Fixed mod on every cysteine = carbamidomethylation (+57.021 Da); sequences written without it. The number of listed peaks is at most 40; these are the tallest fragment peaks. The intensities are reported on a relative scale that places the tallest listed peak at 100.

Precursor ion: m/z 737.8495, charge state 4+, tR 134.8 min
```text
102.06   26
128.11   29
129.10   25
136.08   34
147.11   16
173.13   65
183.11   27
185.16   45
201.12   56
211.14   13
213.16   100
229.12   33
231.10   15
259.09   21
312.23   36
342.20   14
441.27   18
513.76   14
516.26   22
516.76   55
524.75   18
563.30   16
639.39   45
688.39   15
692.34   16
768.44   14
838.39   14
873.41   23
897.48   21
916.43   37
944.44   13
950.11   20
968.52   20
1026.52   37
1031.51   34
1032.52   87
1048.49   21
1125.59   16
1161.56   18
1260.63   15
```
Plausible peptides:
1. VTEGTIREEQEYEEEVEEEPRPAAK via the M+1 peak - highly likely
Chemical formula: C124H195N33O50
Calculated monoisotopic mass: 2946.3731 Da
Share of listed intensity explained: 51%
Bonds covered: 11 of 24
Source protein: Band 4.1-like protein 2 (EPB41L2, O43491)
Protein positions: 762-786
Organism: Homo sapiens
Measured neutral mass: 2947.369 Da (M+1 peak)
Ion assignments: 102.06 [immonium E]; 129.10 [y1-H2O]; 136.08 [immonium Y]; 147.11 [y1]; 173.13 [a2]; 183.11 [b2-H2O]; 201.12 [b2]; 229.12 [internal-EV]; 231.10 [internal-TE]; 259.09 [internal-EE]; 513.76 [y9^2]; 563.30 [y10^2]; 639.39 [y6]; 692.34 [y12^2]; 768.44 [y7]; 838.39 [y14^2]; 873.41 [y22^3]; 897.48 [y8]; 916.43 [y23^3]; 950.11 [y24^3]; 1026.52 [y9]; 1125.59 [y10]

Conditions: organism=Homo sapiens. The enzyme used for digestion was trypsin. Note that fragmentation was by HCD.